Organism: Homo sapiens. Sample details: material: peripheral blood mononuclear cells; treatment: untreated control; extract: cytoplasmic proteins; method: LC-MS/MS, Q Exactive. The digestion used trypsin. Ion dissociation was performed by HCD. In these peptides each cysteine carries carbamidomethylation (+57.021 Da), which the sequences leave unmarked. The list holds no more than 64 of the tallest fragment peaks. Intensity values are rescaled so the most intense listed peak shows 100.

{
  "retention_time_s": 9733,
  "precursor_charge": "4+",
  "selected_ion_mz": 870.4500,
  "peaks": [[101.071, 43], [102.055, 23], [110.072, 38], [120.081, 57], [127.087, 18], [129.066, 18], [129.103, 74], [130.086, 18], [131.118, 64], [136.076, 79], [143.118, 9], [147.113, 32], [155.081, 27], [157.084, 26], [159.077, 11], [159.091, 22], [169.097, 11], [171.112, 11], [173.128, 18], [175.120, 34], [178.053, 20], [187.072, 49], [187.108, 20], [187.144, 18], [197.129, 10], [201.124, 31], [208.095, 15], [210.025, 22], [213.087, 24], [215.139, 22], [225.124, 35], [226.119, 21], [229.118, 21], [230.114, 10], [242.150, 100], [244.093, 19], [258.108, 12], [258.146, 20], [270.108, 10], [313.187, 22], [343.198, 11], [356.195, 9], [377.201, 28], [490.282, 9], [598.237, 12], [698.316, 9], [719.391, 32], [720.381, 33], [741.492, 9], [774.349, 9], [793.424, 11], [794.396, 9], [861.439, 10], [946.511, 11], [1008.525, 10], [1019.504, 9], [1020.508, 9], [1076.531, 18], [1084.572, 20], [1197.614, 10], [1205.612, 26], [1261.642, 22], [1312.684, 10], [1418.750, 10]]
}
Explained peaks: 101.071 (immonium Q), 102.055 (immonium E), 110.072 (immonium H), 129.103 (y1-H2O), 130.086 (y1-NH3), 147.113 (y1), 225.124 (b2-NH3), 242.150 (b2), 244.093 (internal-GEG), 258.108 (internal-AGE), 258.146 (y2-H2O), 313.187 (b3), 343.198 (internal-TLQ), 356.195 (internal-LNQ), 377.201 (y3), 490.282 (y4), 719.391 (y6), 1019.504 (y17-NH3 2+), 1076.531 (y9), 1084.572 (y18 2+), 1205.612 (y20 2+), 1418.750 (y12)
Rank 1: IQAGEGETAVLNQLQEKNHTLQEQ[Deamidated]VTQLTEK
Match confidence: speculative
Next best: IQAGEGETAVLNQLQEKNHTLQ[Deamidated]EQVTQLTEK, speculative; IQAGEGETAVLNQLQEKNHTLQEQVTQ[Deamidated]LTEK, speculative; IQAGEGETAVLNQLQEKN[Deamidated]HTLQEQVTQLTEK, speculative
Precursor neutral mass: 3477.771 Da